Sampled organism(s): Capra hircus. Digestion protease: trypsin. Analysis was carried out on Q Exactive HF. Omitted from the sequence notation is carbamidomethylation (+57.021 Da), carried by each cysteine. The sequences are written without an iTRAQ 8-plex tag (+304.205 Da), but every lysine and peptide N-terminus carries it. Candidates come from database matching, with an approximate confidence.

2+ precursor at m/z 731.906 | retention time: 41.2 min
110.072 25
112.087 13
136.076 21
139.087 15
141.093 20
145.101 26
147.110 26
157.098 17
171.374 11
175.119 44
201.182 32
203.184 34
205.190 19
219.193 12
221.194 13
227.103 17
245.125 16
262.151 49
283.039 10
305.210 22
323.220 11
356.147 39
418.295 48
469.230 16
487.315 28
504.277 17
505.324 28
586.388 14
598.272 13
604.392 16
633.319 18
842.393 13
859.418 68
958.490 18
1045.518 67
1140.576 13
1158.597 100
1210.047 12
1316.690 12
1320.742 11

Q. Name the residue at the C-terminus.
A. Arginine, symbol R.

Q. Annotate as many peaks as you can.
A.
175.119,y1
262.151,y2
504.277,y4
633.319,y5
859.418,y7
958.490,y8
1045.518,y9
418.295,b1
505.324,b2
604.392,b3
245.125,y2-NH3
842.393,y7-NH3
487.315,b2-H2O
586.388,b3-H2O
227.103,internal PE
356.147,internal PEE
469.230,internal PEEL
598.272,internal PEELE
112.087,Imm-R-NH3
305.210,whole tag

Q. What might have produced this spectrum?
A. LSVPEELESR
Est. probability: 0.99